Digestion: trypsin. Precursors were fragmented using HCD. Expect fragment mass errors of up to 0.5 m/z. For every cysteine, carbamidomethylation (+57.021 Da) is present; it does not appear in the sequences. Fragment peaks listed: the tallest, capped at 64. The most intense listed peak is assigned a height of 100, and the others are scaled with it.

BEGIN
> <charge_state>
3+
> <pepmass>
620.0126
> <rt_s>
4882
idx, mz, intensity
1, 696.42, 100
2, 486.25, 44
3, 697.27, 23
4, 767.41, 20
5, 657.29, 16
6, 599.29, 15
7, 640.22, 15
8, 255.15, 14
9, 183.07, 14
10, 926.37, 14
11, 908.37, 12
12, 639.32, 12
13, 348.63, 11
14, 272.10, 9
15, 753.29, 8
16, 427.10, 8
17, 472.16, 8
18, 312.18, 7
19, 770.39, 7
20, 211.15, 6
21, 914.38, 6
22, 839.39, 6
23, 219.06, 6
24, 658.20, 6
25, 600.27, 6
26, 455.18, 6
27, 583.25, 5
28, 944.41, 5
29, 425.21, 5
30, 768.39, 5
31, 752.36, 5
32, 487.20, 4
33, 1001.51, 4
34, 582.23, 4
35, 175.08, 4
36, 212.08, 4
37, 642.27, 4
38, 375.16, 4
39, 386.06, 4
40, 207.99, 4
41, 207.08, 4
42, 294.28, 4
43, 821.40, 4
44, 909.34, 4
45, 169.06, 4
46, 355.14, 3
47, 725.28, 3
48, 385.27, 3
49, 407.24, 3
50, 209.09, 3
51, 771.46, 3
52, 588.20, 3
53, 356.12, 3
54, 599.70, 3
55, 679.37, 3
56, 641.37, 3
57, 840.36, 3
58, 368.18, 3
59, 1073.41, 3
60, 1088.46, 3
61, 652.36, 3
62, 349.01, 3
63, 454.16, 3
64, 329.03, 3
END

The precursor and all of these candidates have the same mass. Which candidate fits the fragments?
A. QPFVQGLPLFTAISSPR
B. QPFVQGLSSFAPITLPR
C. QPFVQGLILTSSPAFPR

QPFVQGLSSFAPITLPR (B). b and y ions that find a matching peak: 7 for A, 16 for B and 8 for C.

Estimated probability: 0.99
Peak annotations:
175.08  y1
255.15  y2-NH3
272.10  y2
348.63  y6^2
355.14  b3-H2O
368.18  y3-NH3
385.27  y3
454.16  b4-H2O
455.18  b4-NH3
472.16  b4
486.25  y4
487.20  y4+i
583.25  b5-NH3
599.29  y5
639.32  b6-H2O
640.22  b6-NH3
641.37  b6-NH3+i
657.29  b6
658.20  b6+i
679.37  y6-NH3
696.42  y6
697.27  y6+i
752.36  b7-H2O
753.29  b7-NH3
767.41  y7
768.39  y7+i
770.39  b7
771.46  b7+i
839.39  b8-H2O
926.37  b9-H2O
944.41  b9
1001.51  y9
1088.46  y10